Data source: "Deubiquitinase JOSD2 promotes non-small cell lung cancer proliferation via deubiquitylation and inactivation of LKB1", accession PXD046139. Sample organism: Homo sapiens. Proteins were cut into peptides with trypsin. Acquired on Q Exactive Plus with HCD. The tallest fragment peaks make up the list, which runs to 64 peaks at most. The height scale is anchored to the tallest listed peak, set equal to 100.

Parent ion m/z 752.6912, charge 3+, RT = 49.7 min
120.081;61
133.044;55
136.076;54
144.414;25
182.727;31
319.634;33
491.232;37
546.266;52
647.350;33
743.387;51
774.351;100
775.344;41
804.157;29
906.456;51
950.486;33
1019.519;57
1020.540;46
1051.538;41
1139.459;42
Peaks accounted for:
120.08 imm. F
133.04 imm. C(cam)
136.08 imm. Y
491.23 y4
743.39 b6
774.35 y7
906.46 b7
Sequence: RVIC[Carbamidomethyl]VN[Deamidated]YLVGFC[Carbamidomethyl]PEGPSC[Carbamidomethyl]K
P(correct): 0.85
Mods: carbamidomethylation on C4, deamidation on N6, carbamidomethylation on C12 and carbamidomethylation on C18
Calculated monoisotopic mass: 2255.0537 Da
Precursor error: -0.9 ppm
Matched intensity: 47%
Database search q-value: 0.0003
Protein's organism: Homo sapiens
Precursor neutral mass: 2255.052 Da
Residues the ladder does not order: R1-N6, L8-C12, P13-G15, P16-K19